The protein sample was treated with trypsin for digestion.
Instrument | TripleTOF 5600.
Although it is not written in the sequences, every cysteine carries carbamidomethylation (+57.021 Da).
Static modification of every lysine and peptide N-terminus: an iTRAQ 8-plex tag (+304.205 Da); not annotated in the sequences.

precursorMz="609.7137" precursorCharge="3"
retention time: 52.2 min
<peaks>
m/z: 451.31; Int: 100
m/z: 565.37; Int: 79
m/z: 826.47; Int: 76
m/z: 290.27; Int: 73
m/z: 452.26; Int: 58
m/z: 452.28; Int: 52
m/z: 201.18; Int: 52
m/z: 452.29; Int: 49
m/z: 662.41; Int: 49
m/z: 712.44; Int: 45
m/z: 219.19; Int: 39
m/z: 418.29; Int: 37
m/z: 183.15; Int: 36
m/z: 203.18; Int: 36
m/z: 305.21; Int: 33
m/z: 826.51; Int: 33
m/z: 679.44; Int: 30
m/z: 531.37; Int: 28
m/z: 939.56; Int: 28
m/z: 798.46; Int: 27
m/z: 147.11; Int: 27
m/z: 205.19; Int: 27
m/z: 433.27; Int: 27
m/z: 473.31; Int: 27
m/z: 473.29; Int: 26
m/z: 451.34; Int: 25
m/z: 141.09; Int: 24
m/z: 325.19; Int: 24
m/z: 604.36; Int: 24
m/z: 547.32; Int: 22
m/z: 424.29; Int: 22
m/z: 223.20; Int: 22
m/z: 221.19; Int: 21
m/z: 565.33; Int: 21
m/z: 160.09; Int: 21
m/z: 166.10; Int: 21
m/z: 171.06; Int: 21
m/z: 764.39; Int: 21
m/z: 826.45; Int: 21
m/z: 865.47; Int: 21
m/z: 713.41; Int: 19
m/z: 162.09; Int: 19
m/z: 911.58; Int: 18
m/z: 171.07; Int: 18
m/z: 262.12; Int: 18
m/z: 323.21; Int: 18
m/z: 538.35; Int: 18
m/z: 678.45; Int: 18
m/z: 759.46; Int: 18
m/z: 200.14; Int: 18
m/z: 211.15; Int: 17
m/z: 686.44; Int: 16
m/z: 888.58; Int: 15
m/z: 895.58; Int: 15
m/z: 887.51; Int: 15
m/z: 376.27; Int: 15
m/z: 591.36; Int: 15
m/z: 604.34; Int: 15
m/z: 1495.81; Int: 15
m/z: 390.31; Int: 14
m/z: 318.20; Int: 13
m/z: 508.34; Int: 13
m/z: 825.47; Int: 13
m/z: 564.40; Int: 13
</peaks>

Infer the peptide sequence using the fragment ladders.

The precursor, m/z 609.7137 with charge state 3+, has neutral mass 1826.119 Da.

Beginning at water plus a proton (19.018), read the y ions from the C-terminus:
y1 451.31: +432.29 = K(+304.21)
y2 564.40: +113.09 = L/I
y3 678.45: +114.05 = N
y5 888.58: +210.13 = a gap that fits L/I + P (order open)
The gap from the last y ion to the whole peptide (MH+) is 938.55, which corresponds to a stretch of undetermined residues

The b-ion series, read from the N-terminus, with a start of 1.007 (one proton):
b1 452.28: +451.27 = F with the terminal +304.21
b2 565.37: +113.09 = L/I
b3 712.44: +147.07 = F
b4 826.47: +114.03 = N
b5 939.56: +113.09 = L/I

These singly charged ions give only part of the sequence: FLFNL(210.13 Da)NLK. Each L may be isoleucine.

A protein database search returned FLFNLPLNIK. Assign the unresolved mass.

210.13 Da is PL, whose residues add up to 210.137.
The peptide's calculated mass is 1826.128 Da.

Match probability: 99%
Peaks accounted for:
m/z 305.21: intact tag
m/z 424.29: a_1
m/z 451.31: y_1
m/z 452.28: b_1
m/z 564.40: y_2
m/z 565.37: b_2
m/z 678.45: y_3
m/z 712.44: b_3
m/z 826.47: b_4
m/z 888.58: y_5
m/z 939.56: b_5